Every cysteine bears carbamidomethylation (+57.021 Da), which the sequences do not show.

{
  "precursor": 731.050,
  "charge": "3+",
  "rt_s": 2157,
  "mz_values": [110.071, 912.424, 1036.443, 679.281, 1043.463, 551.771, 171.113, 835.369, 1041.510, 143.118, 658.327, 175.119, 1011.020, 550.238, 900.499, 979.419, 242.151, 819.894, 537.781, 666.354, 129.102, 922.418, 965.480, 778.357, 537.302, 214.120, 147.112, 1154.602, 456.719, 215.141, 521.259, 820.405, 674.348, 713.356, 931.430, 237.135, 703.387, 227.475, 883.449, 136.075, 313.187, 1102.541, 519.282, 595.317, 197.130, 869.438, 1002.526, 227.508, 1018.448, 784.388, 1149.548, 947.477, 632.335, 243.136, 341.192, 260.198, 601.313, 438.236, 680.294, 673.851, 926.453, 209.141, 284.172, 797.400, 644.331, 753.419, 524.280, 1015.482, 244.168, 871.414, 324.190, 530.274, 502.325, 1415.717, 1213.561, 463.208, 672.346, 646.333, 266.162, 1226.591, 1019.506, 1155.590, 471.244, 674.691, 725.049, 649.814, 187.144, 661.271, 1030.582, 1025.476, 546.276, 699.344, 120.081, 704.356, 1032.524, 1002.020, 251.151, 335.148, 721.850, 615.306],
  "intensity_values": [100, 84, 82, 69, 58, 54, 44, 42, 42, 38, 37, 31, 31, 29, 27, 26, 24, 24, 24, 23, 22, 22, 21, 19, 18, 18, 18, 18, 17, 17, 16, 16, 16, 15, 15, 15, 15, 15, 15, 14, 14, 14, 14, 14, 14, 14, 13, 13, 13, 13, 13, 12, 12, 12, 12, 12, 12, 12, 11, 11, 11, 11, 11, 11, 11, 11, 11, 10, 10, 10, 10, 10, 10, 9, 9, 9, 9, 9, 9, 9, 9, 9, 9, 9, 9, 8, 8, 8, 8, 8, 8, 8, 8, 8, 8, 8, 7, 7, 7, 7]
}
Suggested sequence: AVAAINHVQDIHFEAVIGHK and a sodium ion in place of a proton (+21.982 Da), position not fixed by the fragments
P(correct): 0.90
Other candidates: nothing close
Protein's organism: Bos taurus
Precursor neutral mass: 2190.128 Da
Assignments: Imm-H = 110.07; Imm-F = 120.08; y1-H2O = 129.10; a2 = 143.12; y1 = 147.11; b2 = 171.11; b3 = 242.15; y2-H2O = 266.16; y2 = 284.17; b4 = 313.19; y3 = 341.19; y9++ = 519.28; b10++ = 521.26; y11++ = 644.33; b12++ = 646.33; y18+++ = 674.35; y12-H2O++ = 699.34; parent-H2O+++ = 725.05; y7 = 753.42; b14++ = 784.39; b15++ = 819.89; b16++ = 869.44; y15++ = 883.45; y8 = 900.50; y18-H2O++ = 1002.02; y18-NH3++ = 1002.53; y18++ = 1011.02; b10 = 1041.51; b11 = 1154.60; y12 = 1415.72

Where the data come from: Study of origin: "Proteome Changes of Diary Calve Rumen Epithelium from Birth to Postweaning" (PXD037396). The sample under study is from Bos taurus. Sample conditions: strain: Holstein; material: rumen epithelium. The digest was prepared with trypsin. The spectra come from Q Exactive HF, and fragmentation was by HCD.